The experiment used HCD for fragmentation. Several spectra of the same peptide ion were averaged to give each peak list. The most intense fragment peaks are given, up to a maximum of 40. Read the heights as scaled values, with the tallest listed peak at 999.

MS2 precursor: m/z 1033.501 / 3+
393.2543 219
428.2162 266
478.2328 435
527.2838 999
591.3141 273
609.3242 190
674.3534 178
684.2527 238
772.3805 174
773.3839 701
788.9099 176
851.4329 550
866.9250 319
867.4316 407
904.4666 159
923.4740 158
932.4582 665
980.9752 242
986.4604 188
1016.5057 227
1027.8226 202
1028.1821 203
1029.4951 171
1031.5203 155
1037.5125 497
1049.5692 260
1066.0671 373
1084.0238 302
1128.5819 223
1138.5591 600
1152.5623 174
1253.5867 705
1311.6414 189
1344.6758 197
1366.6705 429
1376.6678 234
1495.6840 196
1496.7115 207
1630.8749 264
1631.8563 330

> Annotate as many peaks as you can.
y3 +FVK at 393.25; y5 +TD at 609.32; y7 +NQ at 851.43; y8 +W at 1037.51; y9 +T at 1138.56; y10 +D at 1253.59; y11 +L at 1366.67; y12 +E at 1495.68; y19++ at 1084.02; y20++ +H at 1152.56; b4 at 478.23; b5 +I at 591.31; b8 +GFH at 932.46; b9 +P at 1029.50; b10 +V at 1128.58; b16++ at 866.93; b17++ +L at 923.47; b18++ +D at 980.98; b19++ +T at 1031.52; a8 at 904.47; p-NH3+++ at 1027.82; b16++ M+1 at 867.43; y12 M+1 at 1496.71

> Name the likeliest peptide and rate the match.
YGKEIGFHPVGTGPYELDTWNQTDFVK
Estimated probability: 99%

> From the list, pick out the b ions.
b4, b5, b8, b9, b10, b16, b17, b18 and b19.

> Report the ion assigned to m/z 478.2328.
m/z 478.2328 is b4: the first 4 residues (YGKE), charge 1+.

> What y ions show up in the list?
y3, y5, y7, y8, y9, y10, y11, y12, y19 and y20.